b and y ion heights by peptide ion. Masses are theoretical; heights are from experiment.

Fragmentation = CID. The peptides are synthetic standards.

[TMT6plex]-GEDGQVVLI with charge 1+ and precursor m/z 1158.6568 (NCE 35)
416.234(30) b2
531.261(400) b3
588.283(50) b4
716.341(390) b5
815.410(649) b6
914.478(999) b7
1027.562(859) b8

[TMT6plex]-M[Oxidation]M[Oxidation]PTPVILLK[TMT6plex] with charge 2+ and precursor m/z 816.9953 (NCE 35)
376.276(380) y1
377.206(250) b1
489.360(350) y2
524.241(200) b2
602.444(350) y3
621.294(20) b3
715.528(240) y4
722.341(130) b4
911.649(589) y6
918.463(140) b6
1012.697(60) y7
1031.547(170) b7
1109.750(999) y8
1144.631(190) b8
1256.785(290) y9
1257.715(320) b9

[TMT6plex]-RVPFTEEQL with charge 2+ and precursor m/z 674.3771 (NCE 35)
260.160(10) y2
365.234(20) b4++
386.271(80) b1
415.758(40) b5++
480.279(160) b6++
485.340(60) b2
544.801(280) b7++
582.393(10) b3
608.830(999) b8++
619.293(180) y5
729.461(30) b4
830.509(20) b5
863.415(60) y7
959.551(40) b6
962.483(20) y8
1088.594(90) b7

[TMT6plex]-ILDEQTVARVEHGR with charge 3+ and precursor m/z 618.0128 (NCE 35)
232.140(31) y2
343.254(78) b1
369.199(265) y3
377.209(31) y6++
412.728(31) y7++
456.338(109) b2
462.262(31) y8++
498.242(78) y4
512.786(31) y9++
571.365(593) b3
576.815(421) y10++
597.310(562) y5
628.364(109) b9++
641.337(999) y11++
677.898(47) b10++
698.850(62) y12++
700.408(187) b4
742.420(593) b11++
755.392(328) y13++
810.949(140) b12++
828.466(47) b5
839.460(406) b13++
929.514(31) b6
1028.583(31) b7

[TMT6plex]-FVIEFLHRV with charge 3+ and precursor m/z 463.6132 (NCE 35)
206.127(100) y3++
262.669(110) y4++
274.187(110) y2
336.203(390) y5++
377.239(100) b1
400.724(180) y6++
411.246(999) y3
457.266(230) y7++
476.307(390) b2
524.330(430) y4
558.326(90) b7++
589.391(430) b3
636.377(60) b8++
671.399(420) y5
718.434(689) b4
800.441(110) y6
865.502(320) b5
978.586(60) b6

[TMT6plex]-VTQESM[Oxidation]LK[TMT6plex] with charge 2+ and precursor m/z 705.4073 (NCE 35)
329.239(250) b1
376.276(280) y1
430.286(80) b2
489.360(120) y2
490.768(50) y6++
541.292(20) y7++
558.345(110) b3
636.395(40) y3
687.387(999) b4
723.427(160) y4
774.419(70) b5
852.470(100) y5
921.455(60) b6
980.528(90) y6
1034.539(120) b7
1081.576(290) y7

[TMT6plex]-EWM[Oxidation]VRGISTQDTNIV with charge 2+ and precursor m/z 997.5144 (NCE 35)
345.213(50) y3
359.213(67) b1
545.292(50) b2
653.345(33) b9++
689.346(33) y6
692.328(50) b3
717.374(50) b10++
725.372(17) y13++
774.888(999) b11++
790.394(17) y7
791.396(33) b4
818.412(17) y14++
825.411(133) b12++
877.426(33) y8
882.433(999) b13++
938.975(899) b14++
947.497(250) b5
1117.603(67) b7
1203.633(50) y11
1204.635(33) b8
1302.701(50) y12
1305.682(17) b9
1548.768(17) b11
1635.816(33) y14

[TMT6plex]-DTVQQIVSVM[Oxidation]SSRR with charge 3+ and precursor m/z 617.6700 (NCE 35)
545.313(666) b3
589.819(333) y10++
673.372(333) b4
801.430(999) b5
838.420(666) y7

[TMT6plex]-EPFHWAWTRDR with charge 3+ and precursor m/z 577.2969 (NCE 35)
175.119(150) y1
290.146(20) y2
359.213(190) b1
367.191(20) y5++
370.700(240) b4++
402.709(30) y6++
456.266(30) b2
463.740(200) b5++
495.749(120) y7++
499.258(300) b6++
547.295(30) y4
564.278(40) y8++
592.298(30) b7++
603.334(270) b3
637.812(10) y9++
642.822(30) b8++
686.339(360) y10++
720.872(50) b9++
733.374(60) y5
740.393(220) b4
778.386(999) b10++
804.411(50) y6
926.472(20) b5
990.490(20) y7
997.509(40) b6

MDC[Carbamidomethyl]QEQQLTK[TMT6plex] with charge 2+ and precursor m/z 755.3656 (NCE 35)
376.276(609) y1
407.105(70) b3
423.766(20) y5++
477.323(999) y2
535.164(90) b4
552.317(20) y7++
590.407(649) y3
632.332(330) y8++
664.207(240) b5
689.845(50) y9++
718.466(380) y4
792.265(190) b6
846.525(340) y5
920.324(220) b7
975.567(190) y6
1033.408(370) b8
1103.626(80) y7
1134.455(240) b9
1263.656(10) y8

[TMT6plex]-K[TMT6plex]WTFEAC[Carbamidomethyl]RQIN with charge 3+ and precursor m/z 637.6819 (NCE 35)
294.218(145) b1++
374.203(64) y3
387.257(209) b2++
437.781(403) b3++
511.315(274) b4++
519.245(81) y8++
530.305(48) y4
569.769(113) y9++
575.837(999) b5++
587.428(242) b1
611.355(532) b6++
690.335(113) y5
691.371(290) b7++
761.372(483) y6
769.421(226) b8++
773.507(81) b2
833.450(242) b9++
874.555(81) b3
890.415(290) y7
1021.624(81) b4
1037.483(81) y8
1138.531(32) y9
1324.610(32) y10

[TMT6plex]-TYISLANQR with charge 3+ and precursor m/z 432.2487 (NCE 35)
175.119(136) y1
244.632(30) y4++
301.174(106) y5++
303.178(76) y2
331.218(61) b1
344.690(605) y6++
401.233(590) y7++
417.220(711) y3
482.764(61) y8++
488.258(999) y4
494.281(787) b2
601.342(363) y5
607.365(303) b3
688.374(424) y6
694.397(45) b4
801.458(15) y7

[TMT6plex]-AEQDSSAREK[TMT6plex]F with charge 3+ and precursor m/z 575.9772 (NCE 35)
301.207(10) b1
430.250(30) b2
440.266(10) y5++
483.782(10) y6++
523.344(50) y2
527.298(999) y7++
537.773(30) b8++
558.308(60) b3
602.294(20) b9++
648.841(40) y9++
652.387(40) y3
673.335(360) b4
713.362(30) y10++
760.367(10) b5
847.399(10) b6

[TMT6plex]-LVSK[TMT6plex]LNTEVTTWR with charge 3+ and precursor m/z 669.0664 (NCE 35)
343.254(310) b1
361.198(69) y2
442.323(172) b2
443.810(310) b4++
462.246(69) y3
500.352(276) b5++
529.355(103) b3
557.373(413) b6++
563.294(138) y4
607.897(207) b7++
662.362(276) y5
672.419(344) b8++
721.953(310) b9++
738.922(69) y10++
772.477(655) b10++
782.438(482) y11++
791.405(207) y6
823.000(207) b11++
831.972(999) y12++
892.452(241) y7
916.040(413) b12++
1006.495(172) y8
1119.579(103) y9